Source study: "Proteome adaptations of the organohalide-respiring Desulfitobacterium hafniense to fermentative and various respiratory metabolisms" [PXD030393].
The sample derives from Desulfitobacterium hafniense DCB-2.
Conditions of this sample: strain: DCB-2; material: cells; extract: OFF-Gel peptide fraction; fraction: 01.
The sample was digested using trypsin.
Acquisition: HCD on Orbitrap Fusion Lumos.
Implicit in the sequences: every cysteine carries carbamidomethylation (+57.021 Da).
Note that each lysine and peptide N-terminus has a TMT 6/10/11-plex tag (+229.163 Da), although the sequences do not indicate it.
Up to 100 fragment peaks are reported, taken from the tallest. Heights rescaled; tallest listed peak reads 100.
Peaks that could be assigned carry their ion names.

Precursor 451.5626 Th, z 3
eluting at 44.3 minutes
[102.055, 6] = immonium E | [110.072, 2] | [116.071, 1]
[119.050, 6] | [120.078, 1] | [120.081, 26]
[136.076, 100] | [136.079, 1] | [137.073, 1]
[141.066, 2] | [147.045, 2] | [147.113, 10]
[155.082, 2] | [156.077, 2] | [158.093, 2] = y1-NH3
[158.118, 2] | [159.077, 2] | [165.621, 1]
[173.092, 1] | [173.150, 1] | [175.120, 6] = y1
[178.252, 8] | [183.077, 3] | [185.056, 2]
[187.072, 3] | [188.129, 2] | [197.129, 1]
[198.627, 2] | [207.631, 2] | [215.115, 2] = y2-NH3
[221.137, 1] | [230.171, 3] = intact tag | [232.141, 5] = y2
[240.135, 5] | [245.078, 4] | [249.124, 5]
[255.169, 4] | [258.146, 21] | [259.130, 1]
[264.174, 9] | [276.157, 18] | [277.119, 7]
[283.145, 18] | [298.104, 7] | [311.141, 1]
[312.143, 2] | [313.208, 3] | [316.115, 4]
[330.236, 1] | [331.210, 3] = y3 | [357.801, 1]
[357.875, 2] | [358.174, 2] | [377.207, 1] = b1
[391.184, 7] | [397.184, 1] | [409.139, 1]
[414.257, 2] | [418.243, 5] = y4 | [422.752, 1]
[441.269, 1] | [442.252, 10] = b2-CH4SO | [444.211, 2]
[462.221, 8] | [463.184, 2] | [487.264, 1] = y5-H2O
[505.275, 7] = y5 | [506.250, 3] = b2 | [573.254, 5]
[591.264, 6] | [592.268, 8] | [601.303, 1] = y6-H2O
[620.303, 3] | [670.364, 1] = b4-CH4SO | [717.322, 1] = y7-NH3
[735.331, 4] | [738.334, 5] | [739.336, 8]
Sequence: M[Oxidation]EIDNSSVGR - 0.90
Modifications: oxidation on M1
Formula: C51[13C]4H94N15[15N]O21S
Calculated monoisotopic mass: 1351.6605 Da
Precursor mass error: +4.1 ppm
Intensity explained: 14%
Bond coverage: 7 of 9
Source protein: Succinate--CoA ligase (ADP-forming) (Dhaf_3089, B8G051)
Location: 208-217
Order taken from the database: I3-N5